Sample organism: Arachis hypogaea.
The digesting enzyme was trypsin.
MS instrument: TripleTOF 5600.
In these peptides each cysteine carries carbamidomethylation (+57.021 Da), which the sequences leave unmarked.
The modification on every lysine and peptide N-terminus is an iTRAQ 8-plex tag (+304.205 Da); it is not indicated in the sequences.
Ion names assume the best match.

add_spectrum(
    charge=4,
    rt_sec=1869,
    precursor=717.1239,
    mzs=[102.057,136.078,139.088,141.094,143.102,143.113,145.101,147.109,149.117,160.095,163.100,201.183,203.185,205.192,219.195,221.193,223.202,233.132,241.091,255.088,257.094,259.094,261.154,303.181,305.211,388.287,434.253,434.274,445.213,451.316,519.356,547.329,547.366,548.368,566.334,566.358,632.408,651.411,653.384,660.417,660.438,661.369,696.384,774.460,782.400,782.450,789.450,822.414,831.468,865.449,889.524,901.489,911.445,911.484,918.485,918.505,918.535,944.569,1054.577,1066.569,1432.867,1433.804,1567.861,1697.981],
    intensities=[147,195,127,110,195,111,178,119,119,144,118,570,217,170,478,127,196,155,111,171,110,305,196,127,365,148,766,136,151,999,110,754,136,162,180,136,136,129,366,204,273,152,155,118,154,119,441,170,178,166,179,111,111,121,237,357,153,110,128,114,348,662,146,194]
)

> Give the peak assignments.
m/z 451.316: y1
m/z 566.334: y2
m/z 653.384: y3
m/z 782.400: y4
m/z 911.445: y5
m/z 865.449: y9^2
m/z 434.253: b1
m/z 547.329: b2
m/z 660.417: b3
m/z 789.450: b4
m/z 918.505: b5
m/z 1697.981: b9
m/z 651.411: int. FAK
m/z 305.211: intact tag

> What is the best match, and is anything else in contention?
ELIEEFAKEEQEESDK
Assignment confidence: high